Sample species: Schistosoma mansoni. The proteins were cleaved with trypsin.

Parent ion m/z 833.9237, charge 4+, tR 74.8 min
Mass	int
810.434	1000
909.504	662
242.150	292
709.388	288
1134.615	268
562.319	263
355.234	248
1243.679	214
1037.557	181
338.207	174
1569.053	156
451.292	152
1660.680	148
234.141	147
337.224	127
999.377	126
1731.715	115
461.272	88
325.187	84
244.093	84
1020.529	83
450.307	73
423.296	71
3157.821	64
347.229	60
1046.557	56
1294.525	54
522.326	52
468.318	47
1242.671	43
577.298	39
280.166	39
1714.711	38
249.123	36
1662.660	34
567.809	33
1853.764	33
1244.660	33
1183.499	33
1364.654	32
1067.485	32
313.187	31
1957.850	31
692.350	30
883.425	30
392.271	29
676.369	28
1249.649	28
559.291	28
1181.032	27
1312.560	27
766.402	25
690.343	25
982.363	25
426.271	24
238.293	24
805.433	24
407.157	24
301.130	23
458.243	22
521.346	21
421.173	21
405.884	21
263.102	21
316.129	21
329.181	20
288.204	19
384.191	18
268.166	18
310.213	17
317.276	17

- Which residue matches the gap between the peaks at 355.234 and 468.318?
  The gap amounts to 113.084; the matching residue is leucine or isoleucine (L/I) at residue mass 113.084.

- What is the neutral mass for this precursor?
  Taking the proton mass 1.00728 off the m/z and then multiplying by 4 gives 3331.666 Da.

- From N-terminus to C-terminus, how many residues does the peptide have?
  A total of 29 residues.

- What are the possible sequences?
  QILLASFDQAIHTTNWEDDPQVTFTNLSK
Match probability: 90%
Not ruled out: none in contention

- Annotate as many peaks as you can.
  242.150 is b2; 244.093 is int DQ; 249.123 is int TF; 263.102 is int FD; 301.130 is int NW; 313.187 is int QAI; 316.129 is int WE; 325.187 is int PQV; 329.181 is int QVT; 337.224 is b3-H2O; 338.207 is b3-NH3; 347.229 is y3; 355.234 is b3; 421.173 is int ASFD; 450.307 is b4-H2O; 451.292 is b4-NH3; 461.272 is y4; 468.318 is b4; 521.346 is b5-H2O; 522.326 is b5-NH3; 562.319 is y5; 567.809 is y10^2; 709.388 is y6; 810.434 is y7; 909.504 is y8; 1020.529 is y9-NH3; 1037.557 is y9; 1134.615 is y10; 1249.649 is y11

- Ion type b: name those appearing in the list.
  b2, b3 and b4.

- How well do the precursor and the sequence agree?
  theoretical_mz=833.9163; error=+8.9 ppm.

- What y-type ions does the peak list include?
  y3, y4, y5, y6, y7, y8, y9, y10 and y11.

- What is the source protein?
  Thimet oligopeptidase (M03 family) (G4LW91), residues 552 to 580.